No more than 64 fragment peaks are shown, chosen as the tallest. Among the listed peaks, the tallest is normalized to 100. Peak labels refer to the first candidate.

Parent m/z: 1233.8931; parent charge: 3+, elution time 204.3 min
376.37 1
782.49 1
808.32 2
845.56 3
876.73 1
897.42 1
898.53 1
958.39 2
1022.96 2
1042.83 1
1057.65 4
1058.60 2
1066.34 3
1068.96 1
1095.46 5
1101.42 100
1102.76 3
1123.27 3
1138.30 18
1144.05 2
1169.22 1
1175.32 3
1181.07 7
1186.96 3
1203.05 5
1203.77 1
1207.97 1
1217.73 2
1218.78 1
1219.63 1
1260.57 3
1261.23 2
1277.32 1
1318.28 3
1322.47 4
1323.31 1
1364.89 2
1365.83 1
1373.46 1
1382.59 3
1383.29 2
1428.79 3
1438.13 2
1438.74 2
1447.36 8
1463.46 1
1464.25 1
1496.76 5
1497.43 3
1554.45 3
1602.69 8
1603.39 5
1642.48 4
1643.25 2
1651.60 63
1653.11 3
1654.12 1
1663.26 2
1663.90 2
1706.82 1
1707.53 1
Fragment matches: y5+ = 845.56, y7+ = 1057.65, y7+ isotope = 1058.60, y17++ = 1203.05, y8+ = 1217.73, y8+ isotope = 1218.78, y18++ = 1260.57, y20++ = 1382.59, y24++ = 1602.69
Putative IDs:
#1 [Acetyl]-TQQPPDVEEDDC[Carbamidomethyl]LSEYHHLFC[Carbamidomethyl]PDLLQDK[TMT6plex], highly likely, 90%
Calculated mass: 3698.6708 Da | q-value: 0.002 | Precursor neutral mass: 3698.657 Da | Residues whose order the peaks leave open: T1-P4, P5-E8, E9-D10, C12-F20, P22-D23, L24-K28

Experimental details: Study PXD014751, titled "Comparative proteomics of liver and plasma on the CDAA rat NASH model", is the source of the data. Material from Rattus norvegicus was analysed. Sample conditions: strain: Han Wistar (RjHan:WI); time: 12 weeks on diet; diet: CDAA and CSAA animals mixed in one TMT plex. The peptides result from digestion with trypsin. Recorded with CID fragmentation (instrument: Orbitrap Fusion Lumos). Fragment masses are of low resolution, good to about 0.5 m/z.